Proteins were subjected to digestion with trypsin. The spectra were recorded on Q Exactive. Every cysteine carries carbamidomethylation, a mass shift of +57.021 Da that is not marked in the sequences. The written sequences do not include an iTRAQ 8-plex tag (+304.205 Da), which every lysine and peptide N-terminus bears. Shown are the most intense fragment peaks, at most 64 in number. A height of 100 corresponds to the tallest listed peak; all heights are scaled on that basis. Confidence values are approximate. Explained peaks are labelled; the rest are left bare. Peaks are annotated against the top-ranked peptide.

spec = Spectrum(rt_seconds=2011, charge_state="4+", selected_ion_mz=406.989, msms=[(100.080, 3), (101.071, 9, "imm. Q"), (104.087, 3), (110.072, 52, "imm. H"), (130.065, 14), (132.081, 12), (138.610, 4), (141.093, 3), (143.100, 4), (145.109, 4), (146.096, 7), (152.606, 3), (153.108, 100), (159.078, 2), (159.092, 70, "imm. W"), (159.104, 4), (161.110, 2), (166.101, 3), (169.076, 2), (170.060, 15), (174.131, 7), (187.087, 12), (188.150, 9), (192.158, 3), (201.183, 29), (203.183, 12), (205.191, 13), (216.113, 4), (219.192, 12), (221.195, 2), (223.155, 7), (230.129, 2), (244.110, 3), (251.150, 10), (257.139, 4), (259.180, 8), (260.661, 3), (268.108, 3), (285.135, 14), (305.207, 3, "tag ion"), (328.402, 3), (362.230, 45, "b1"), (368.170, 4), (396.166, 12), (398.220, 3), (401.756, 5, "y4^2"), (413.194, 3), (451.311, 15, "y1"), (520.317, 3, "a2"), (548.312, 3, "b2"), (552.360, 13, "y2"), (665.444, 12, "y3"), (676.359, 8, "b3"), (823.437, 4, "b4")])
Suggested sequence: GWQFHLTK
Reliability: firm, 99%
Mods: only the fixed ones; Molecular formula: C63[13C]14H117N19[15N]2O17; Monoisotopic mass: 1623.9347 Da; Intensity explained: 39%; Bonds covered: 7 of 7; Order taken from the database: none